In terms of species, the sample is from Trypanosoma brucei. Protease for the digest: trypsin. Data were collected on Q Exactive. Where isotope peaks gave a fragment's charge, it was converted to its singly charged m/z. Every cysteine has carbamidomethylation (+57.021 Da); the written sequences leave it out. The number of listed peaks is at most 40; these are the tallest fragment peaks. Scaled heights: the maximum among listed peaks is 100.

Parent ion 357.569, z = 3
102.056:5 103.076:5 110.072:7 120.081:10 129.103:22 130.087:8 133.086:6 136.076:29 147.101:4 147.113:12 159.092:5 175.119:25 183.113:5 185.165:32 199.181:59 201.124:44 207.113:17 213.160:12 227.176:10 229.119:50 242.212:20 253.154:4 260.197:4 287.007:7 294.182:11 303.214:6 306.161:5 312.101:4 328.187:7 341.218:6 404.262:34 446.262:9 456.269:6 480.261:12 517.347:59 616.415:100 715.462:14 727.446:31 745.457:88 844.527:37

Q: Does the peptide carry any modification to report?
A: No, none to report.

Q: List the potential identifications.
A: LIVEVLTKR (0.99)

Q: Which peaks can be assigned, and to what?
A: 102.056 = immonium E, 175.119 = y(1), 185.165 = int IV-CO, 199.181 = a(2), 201.124 = int VE-CO, 213.160 = int IV, 227.176 = b(2), 229.119 = int VE, 303.214 = y(2), 328.187 = int VEV, 404.262 = y(3), 517.347 = y(4), 616.415 = y(5), 727.446 = y(6)-H2O, 745.457 = y(6), 844.527 = y(7)

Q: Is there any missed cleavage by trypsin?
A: Yes: after K8 (1 in all).

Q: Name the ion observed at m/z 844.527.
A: Ion y(7) is the peak at m/z 844.527: the last 7 residues (VEVLTKR), charge 1+.

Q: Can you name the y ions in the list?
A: y1, y2, y3, y4, y5, y6 and y7.

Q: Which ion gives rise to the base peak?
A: m/z 616.415 is due to y(5), that is, the last 5 residues (VLTKR), charge 1+.